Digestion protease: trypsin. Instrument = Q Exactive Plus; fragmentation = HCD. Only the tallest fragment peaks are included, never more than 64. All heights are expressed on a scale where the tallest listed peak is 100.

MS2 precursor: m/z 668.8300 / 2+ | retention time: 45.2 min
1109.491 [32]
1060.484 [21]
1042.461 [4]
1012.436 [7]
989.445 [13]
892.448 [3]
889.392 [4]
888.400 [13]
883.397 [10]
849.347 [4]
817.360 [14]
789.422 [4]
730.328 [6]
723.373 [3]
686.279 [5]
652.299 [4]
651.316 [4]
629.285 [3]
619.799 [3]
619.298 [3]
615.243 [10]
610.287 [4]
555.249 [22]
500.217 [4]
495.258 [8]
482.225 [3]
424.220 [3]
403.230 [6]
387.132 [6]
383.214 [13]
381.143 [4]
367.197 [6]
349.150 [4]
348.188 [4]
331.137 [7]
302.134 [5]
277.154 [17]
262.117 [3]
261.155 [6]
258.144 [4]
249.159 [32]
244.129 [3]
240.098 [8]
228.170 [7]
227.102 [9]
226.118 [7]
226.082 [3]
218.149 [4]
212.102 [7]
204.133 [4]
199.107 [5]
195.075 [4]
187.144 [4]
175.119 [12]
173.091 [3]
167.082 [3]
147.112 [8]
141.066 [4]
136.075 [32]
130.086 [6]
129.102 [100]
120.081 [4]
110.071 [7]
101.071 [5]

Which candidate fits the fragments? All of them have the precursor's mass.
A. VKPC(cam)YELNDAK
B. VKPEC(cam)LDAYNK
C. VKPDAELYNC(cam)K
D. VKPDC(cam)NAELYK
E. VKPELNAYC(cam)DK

Answer: B
Counting the matched b and y ions gives 7 for A, 12 for B, 6 for C, 6 for D and 7 for E.

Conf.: 0.99
Labelled peaks: y1 147.112, y2 261.155, y3 424.220, y4 495.258, y5 610.287, y6 723.373, y7 883.397, y8 1012.436, y9 1109.491, y9++ 555.249, y10++ 619.298, b2 228.170, y1-H2O 129.102, y1-NH3 130.086, y2-NH3 244.129, internal-AYN 349.150, internal-PEC(cam) 387.132, internal-PEC(cam)L 500.217, internal-PEC(cam)LD 615.243, internal-PEC(cam)LDA 686.279, immonium Y 136.075, y10++ isotope 619.799